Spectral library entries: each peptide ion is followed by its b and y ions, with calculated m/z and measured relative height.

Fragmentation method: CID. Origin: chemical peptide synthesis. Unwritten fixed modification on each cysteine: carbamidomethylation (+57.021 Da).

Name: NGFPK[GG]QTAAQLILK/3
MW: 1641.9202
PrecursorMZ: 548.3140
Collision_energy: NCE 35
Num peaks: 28
172.072 2 b2
243.686 1 y4++
260.197 6 y2
319.140 47 b3
343.234 2 y6++
373.281 3 y3
378.753 2 y7++
393.698 3 b6++
416.193 4 b4
429.276 6 y8++
444.222 3 b7++
479.741 8 b8++
486.365 5 y4
493.306 4 y9++
515.259 4 b9++
579.289 2 b10++
614.424 8 y5
635.831 3 b11++
658.331 3 b5
662.901 100 y11++
685.461 19 y6
692.373 11 b12++
736.435 15 y12++
748.915 3 b13++
756.498 12 y7
764.946 9 y13++
786.389 2 b6
857.545 6 y8

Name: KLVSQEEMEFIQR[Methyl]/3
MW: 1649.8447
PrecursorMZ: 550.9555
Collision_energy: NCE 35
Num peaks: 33
189.135 18 y1
215.642 5 y3++
242.186 2 b2
289.176 19 y4++
317.193 76 y2
341.255 19 b3
343.198 4 b6++
353.698 9 y5++
407.719 23 b7++
419.218 31 y6++
428.287 4 b4
430.277 88 y3
473.239 28 b8++
483.739 3 y7++
537.760 87 b9++
556.345 2 b5
577.346 96 y4
611.295 100 b10++
612.290 16 y9++
655.806 29 y10++
667.837 42 b11++
685.388 9 b6
705.340 5 y11++
706.388 39 y5
731.866 46 b12++
761.882 3 y12++
814.430 25 b7
837.429 13 y6
945.471 15 b8
1074.514 21 b9
1095.514 2 y8
1221.582 5 b10
1223.573 1 y9

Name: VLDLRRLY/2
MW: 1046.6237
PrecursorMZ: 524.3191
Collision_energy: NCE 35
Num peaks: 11
182.081 3 y1
213.160 3 b2
328.187 1 b3
360.729 100 y5++
377.240 9 b6++
418.243 6 y6++
433.782 7 b7++
451.266 3 y3
474.785 3 y7++
597.372 1 b5
866.557 2 b7

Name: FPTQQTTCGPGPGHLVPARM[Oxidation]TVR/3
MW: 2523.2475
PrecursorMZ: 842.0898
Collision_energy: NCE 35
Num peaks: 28
346.176 4 b3
423.734 21 y7++
473.269 14 y8++
474.235 11 b4
529.811 7 y9++
598.340 4 y10++
602.293 18 b5
675.377 11 y12++
678.372 11 y5
703.341 11 b6
733.828 18 b14++
749.409 39 y6
752.414 50 y14++
780.925 36 y15++
790.370 14 b15++
804.389 18 b7
860.940 39 y16++
911.464 61 y17++
945.530 7 y8
961.988 100 y18++
964.419 7 b8
1021.441 7 b9
1026.017 96 y19++
1058.614 25 y9
1075.517 7 b20++
1090.047 46 y20++
1140.570 61 y21++
1175.515 14 b11